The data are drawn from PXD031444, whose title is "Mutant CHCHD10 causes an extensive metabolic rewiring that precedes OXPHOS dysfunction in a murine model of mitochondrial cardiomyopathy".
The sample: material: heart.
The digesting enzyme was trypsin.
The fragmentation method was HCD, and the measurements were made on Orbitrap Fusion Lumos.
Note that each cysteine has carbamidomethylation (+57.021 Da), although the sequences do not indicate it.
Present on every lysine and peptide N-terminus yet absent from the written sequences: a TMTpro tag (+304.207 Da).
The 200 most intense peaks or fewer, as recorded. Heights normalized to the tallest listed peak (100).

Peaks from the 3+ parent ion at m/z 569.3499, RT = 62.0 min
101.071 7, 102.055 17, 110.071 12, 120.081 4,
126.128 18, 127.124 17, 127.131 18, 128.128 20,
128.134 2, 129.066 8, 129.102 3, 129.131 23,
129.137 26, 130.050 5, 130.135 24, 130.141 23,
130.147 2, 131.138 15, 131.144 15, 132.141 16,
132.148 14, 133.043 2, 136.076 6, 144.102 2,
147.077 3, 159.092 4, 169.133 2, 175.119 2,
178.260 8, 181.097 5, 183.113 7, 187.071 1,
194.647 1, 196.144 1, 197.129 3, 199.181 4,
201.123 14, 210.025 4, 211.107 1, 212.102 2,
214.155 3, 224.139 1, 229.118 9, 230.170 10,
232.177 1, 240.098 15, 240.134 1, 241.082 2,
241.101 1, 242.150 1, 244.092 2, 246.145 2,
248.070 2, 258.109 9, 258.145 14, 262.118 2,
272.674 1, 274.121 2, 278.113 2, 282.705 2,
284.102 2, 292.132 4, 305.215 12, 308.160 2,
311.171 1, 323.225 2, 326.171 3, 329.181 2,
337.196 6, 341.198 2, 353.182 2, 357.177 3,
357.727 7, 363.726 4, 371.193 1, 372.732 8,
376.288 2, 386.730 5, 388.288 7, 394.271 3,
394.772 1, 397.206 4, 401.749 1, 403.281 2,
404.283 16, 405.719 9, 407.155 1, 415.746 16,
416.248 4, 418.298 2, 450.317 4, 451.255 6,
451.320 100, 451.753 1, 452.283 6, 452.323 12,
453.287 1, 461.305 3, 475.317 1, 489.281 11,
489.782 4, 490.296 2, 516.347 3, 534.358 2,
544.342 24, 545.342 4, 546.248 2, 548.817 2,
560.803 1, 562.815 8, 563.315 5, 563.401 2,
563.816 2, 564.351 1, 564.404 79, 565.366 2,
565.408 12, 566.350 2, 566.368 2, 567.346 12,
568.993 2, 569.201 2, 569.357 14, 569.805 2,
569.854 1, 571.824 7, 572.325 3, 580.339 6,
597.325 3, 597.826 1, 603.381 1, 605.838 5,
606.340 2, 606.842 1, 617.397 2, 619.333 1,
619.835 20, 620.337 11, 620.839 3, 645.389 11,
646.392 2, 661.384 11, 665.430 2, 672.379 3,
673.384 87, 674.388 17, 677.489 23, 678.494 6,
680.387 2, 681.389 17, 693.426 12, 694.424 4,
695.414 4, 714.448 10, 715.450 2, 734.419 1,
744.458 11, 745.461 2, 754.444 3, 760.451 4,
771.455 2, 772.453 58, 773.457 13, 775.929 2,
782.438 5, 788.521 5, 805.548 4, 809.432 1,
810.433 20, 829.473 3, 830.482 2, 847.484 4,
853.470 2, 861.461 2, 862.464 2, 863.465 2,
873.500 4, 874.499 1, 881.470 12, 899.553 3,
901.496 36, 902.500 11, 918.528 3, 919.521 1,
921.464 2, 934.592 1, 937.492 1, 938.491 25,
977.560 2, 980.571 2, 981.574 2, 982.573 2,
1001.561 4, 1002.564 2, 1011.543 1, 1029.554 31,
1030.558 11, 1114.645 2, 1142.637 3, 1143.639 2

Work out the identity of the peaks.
{"101.07": "imm. Q", "102.06": "imm. E", "126.13": "reporter ion", "127.12": "reporter ion", "127.13": "reporter ion", "128.13": "reporter ion", "128.13": "reporter ion", "129.13": "reporter ion", "129.14": "reporter ion", "130.14": "reporter ion", "130.14": "reporter ion", "130.15": "reporter ion", "131.14": "reporter ion", "131.14": "reporter ion", "132.14": "reporter ion", "132.15": "reporter ion", "242.15": "internal AGL", "282.71": "y2++", "305.22": "intact tag", "353.18": "internal LEQ-H2O", "371.19": "internal LEQ", "403.28": "y4++", "451.32": "y1", "452.32": "y1 iso1", "544.34": "y7-NH3++", "564.40": "y2", "565.41": "y2 iso1", "677.49": "y3", "678.49": "y3 iso1", "744.46": "a5", "745.46": "a5 iso1", "754.44": "b5-H2O", "772.45": "b5", "773.46": "b5 iso1", "788.52": "y4-NH3", "805.55": "y4", "873.50": "a6", "874.50": "a6 iso1", "901.50": "b6", "902.50": "b6 iso1", "934.59": "y5", "1001.56": "a7", "1002.56": "a7 iso1", "1011.54": "b7-H2O", "1029.55": "b7", "1030.56": "b7 iso1", "1114.65": "a8", "1142.64": "b8", "1143.64": "b8 iso1"}

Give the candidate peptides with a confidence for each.
EPAGLEQILK
Certainty: 0.99